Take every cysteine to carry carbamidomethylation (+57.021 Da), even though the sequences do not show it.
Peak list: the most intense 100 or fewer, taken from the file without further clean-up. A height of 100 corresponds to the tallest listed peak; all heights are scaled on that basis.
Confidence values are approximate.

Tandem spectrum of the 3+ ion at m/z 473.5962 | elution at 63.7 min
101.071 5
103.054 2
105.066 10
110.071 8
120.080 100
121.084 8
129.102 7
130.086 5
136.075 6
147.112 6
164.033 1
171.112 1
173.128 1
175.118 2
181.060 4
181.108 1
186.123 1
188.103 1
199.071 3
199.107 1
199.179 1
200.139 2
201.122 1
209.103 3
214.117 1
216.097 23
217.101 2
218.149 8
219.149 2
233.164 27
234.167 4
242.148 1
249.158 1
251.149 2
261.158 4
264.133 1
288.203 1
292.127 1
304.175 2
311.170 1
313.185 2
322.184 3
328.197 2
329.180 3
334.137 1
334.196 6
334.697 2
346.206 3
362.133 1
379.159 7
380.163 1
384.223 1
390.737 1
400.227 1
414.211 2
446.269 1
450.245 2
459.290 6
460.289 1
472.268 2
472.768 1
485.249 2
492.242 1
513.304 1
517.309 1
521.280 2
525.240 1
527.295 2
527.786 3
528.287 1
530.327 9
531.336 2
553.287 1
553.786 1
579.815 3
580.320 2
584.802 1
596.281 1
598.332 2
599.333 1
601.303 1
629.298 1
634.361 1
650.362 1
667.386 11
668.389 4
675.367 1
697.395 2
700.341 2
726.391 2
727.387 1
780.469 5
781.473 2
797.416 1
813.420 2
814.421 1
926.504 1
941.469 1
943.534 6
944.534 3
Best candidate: FLSQYLHALQAK
Match confidence: very high
Modifications: none
Monoisotopic mass: 1417.7718 Da
Precursor error: -3.5 ppm
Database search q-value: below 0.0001
Species: Nitrospira moscoviensis
Order taken from the database: F1-L2, S3-Q4
Identified fragments:
Imm-F: 120.080
a2+: 233.164
internal SQ: 216.097
y6+: 667.386
y5+: 530.327
Imm-H: 110.071
Imm-F iso1: 121.084
y2+: 218.149
internal SQY: 379.159
y1-H2O+: 129.102
Imm-Y: 136.075
y6++: 334.196
y1+: 147.112
y8+: 943.534
y4+: 459.290
y1-NH3+: 130.086
Imm-Q: 101.071
y7+: 780.469
a2+ iso1: 234.167
y6+ iso1: 668.389
b2+: 261.158
y9-NH3++: 527.786
y10++: 579.815
internal HA: 209.103
y3+: 346.206
y3-NH3+: 329.180
internal LHA: 322.184
y8+ iso1: 944.534
internal HALQ: 450.245
internal YLH: 414.211
internal LH: 251.149
y3-H2O+: 328.197
internal YLHA: 485.249
internal SQ iso1: 217.101
y7+ iso1: 781.473
internal ALQ: 313.185
y10++ iso1: 580.320
y6++ iso1: 334.697
y2-H2O+: 200.139
y9-NH3++ iso1: 528.287
y7++: 390.737
y2-NH3+: 201.122
internal QY: 292.127
internal LSQY: 492.242
y4+ iso1: 460.289
internal SQY iso1: 380.163
y8-NH3+: 926.504
internal ALQA: 384.223
internal QY-CO: 264.133
y6-NH3+: 650.362
internal LQ: 242.148
y5-NH3+: 513.304
internal HA-CO: 181.108
internal SQ-CO: 188.103

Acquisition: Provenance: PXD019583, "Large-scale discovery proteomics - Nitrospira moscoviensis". Species of origin: Nitrospira moscoviensis. Experimental condition: run type: fraction series; strain: M-1; genome: NZ_CP011801.1; material: cells; medium: NOB mineral salts medium with nitrite; setting: membrane bioreactor, steady state; extract: soluble protein fraction, high pH reversed-phase fractionated; fraction: high pH fraction 8. The peptides come from proteins digested with trypsin. MS/MS acquired on Q Exactive.